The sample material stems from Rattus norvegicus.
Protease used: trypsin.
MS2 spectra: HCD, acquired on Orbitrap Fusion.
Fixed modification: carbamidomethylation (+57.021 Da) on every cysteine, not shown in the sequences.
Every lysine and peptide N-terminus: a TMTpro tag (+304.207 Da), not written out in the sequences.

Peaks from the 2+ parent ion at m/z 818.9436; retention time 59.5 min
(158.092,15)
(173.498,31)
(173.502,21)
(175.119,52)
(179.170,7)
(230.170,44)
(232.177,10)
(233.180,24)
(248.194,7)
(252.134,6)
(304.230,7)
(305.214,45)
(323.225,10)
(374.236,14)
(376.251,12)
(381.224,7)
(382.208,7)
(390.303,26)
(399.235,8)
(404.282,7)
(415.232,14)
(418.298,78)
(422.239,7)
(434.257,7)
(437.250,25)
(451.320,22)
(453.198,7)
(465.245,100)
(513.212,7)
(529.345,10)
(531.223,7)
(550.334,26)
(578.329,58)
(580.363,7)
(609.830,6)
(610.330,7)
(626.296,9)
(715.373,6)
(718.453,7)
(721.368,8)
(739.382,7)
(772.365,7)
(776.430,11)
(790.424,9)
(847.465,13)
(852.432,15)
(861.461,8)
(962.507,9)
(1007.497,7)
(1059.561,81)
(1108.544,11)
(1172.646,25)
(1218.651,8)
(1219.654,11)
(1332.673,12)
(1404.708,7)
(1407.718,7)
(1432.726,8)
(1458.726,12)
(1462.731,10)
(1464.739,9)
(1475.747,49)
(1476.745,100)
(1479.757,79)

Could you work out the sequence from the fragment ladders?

Since the precursor at m/z 818.9436 has charge 2+, its neutral mass is 1635.873 Da.

y series, C-terminal end first, starting from the mass of water plus a proton (19.018):
y1 175.119: +156.101 = R
y? 529.345: +354.226 = an unresolved gap
y? 790.424: +261.079 = a gap that fits C(+57.02) + T, or M(+15.99) + N (order open)
y? 861.461: +71.037 = A
y? 962.507: +101.046 = T
y? 1059.561: +97.054 = P
y? 1172.646: +113.085 = L/I
Intact peptide (MH+) less the final y ion: 464.23 = C(+57.02) with the terminal +304.21

Starting from a proton (1.007), the b series reads from the N-terminus:
b1 465.245: +464.238 = C(+57.02) with the terminal +304.21
b2 578.329: +113.084 = L/I
b4 776.430: +198.101 = a gap that fits P + T (order open)
b5 847.465: +71.035 = A
b6 1007.497: +160.032 = C(+57.02)
b7 1108.544: +101.047 = T

From these steps alone: CLPTACT<354.226>R. L is written for L/I.

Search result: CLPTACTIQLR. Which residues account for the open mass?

354.226 = IQL (calculated 354.227)
Peptide mass: 1635.876 Da (calculated).

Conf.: 99%
Marked peaks:
- b1, 465.25
- y9, 1059.56
- b2, 578.33
- y1, 175.12
- tag ion, 305.21
- a2, 550.33
- y10, 1172.65
- a1, 437.25
- y1-NH3, 158.09
- b5, 847.47
- b7, 1108.54
- b4, 776.43
- y4, 529.35
- y6, 790.42
- y8, 962.51
- y3-NH3, 399.24
- y7, 861.46
- b6, 1007.50
- internal PTACT, 531.22